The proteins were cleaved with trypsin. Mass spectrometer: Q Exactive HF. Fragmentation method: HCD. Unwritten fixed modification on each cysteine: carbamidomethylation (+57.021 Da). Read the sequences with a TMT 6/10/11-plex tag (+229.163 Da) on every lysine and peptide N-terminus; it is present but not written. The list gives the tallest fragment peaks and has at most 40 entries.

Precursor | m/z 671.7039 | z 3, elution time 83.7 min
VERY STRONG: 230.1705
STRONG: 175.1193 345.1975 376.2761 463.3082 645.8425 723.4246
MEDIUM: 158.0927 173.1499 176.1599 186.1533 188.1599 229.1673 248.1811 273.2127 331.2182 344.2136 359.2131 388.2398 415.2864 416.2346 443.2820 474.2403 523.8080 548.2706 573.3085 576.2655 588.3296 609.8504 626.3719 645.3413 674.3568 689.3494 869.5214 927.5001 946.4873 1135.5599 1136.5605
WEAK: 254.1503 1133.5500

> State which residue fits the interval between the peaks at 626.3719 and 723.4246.
Gap of 97.0527 observed, consistent with residue mass 97.0528 for proline (P).

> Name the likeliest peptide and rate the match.
DACLKEDPYSK (prob. 0.99)

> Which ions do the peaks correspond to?
230.1705: cleaved tag; 345.1975: b1; 376.2761: y1; 388.2398: a2; 416.2346: b2; 463.3082: y2; 523.8080: b5²⁺; 548.2706: a3; 576.2655: b3; 588.3296: b6²⁺; 626.3719: y3; 645.8425: b7²⁺; 689.3494: b4; 723.4246: y4

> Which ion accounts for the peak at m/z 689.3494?
It is b4 at m/z 689.3494: the first 4 residues (DACL), charge 1+.